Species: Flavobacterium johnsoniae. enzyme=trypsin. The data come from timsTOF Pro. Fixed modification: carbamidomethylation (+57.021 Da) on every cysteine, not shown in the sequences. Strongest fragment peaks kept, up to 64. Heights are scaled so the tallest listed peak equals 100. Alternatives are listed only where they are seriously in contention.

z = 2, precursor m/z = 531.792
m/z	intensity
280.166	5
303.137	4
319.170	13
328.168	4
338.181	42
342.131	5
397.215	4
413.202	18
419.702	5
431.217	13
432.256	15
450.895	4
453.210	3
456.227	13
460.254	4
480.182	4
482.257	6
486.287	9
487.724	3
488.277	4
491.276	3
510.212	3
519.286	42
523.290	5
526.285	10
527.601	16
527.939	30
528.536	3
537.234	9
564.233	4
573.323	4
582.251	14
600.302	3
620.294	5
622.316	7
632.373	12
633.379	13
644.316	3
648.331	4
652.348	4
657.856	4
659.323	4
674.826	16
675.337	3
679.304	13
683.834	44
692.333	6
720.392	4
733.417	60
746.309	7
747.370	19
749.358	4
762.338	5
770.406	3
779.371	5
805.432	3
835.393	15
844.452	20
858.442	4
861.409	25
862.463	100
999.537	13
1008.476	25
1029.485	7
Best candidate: SIETISLSGR
Assignment confidence: high
Modified residues: none
Molecular formula: C44H79N13O17
Calculated monoisotopic mass: 1061.5717 Da
Backbone bonds with an ion: 7 of 9
Neutral mass: 1061.569 Da
Order not shown by the fragments: S8-R10
Labelled peaks:
862.463 → y8
733.417 → y7
519.286 → y5
844.452 → y8-H2O
413.202 → b4-H2O
432.256 → y4
431.217 → b4
319.170 → y3
632.373 → y6
526.285 → b5-H2O
488.277 → y9²⁺